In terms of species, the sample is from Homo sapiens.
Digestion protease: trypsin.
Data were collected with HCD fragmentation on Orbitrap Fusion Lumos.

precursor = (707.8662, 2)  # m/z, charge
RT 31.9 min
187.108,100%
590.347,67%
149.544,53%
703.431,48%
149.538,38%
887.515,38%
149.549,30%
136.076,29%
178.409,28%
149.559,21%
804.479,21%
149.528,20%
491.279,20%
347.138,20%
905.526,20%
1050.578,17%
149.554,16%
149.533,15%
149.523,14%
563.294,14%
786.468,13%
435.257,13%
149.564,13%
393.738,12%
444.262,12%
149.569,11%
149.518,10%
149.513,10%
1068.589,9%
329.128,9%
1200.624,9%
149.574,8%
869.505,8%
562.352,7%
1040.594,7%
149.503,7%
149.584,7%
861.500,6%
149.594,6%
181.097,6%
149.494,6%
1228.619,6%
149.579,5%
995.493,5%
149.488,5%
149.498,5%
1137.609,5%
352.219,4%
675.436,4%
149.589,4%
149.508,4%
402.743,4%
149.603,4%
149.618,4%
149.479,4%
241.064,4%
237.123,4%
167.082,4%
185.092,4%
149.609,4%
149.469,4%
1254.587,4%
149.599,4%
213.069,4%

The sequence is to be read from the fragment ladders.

From precursor m/z 707.8662 and charge 2+, the neutral mass comes to 1413.718 Da.

From a start of one proton (1.007), the b ions read from the N-terminal end:
b? 491.279: +490.272 = a gap that could be W, or A + D, or E + G, after taking off the terminal +304.21
b? 590.347: +99.068 = V
b? 703.431: +113.084 = L/I
b? 804.479: +101.048 = T
b? 905.526: +101.047 = T
b? 1068.589: +163.063 = Y
b? 1228.619: +160.030 = C(+57.02)
Spacing between the final b ion and MH+ minus water: 168.10 = a gap that could be A + P

What the steps support is <490.272>VLTTYC(+57.02)<168.10>; they leave the rest open. L = Leu or Ile.

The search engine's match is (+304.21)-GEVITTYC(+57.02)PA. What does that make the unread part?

(+304.21)-GE weighs 490.271, for the gap of 490.272.
PA weighs 168.090, for the gap of 168.10.
Its calculated mass is 1413.713 Da, and the precursor gives 1413.718.

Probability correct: 99%
Peaks accounted for:
| m/z | ion |
|---|---|
| 187.108 | y2 +PA |
| 347.138 | y3 +C(+57.02) |
| 491.279 | b2 +(+304.21)-GE |
| 590.347 | b3 +V |
| 703.431 | b4 +I |
| 804.479 | b5 +T |
| 905.526 | b6 +T |
| 1068.589 | b7 +Y |
| 1228.619 | b8 +C(+57.02) |
| 329.128 | y3-H2O |
| 786.468 | b5-H2O |
| 887.515 | b6-H2O |
| 1050.578 | b7-H2O |
| 562.352 | a3 |
| 675.436 | a4 |
| 1040.594 | a7 |
| 1200.624 | a8 |
| 136.076 | imm(Y) |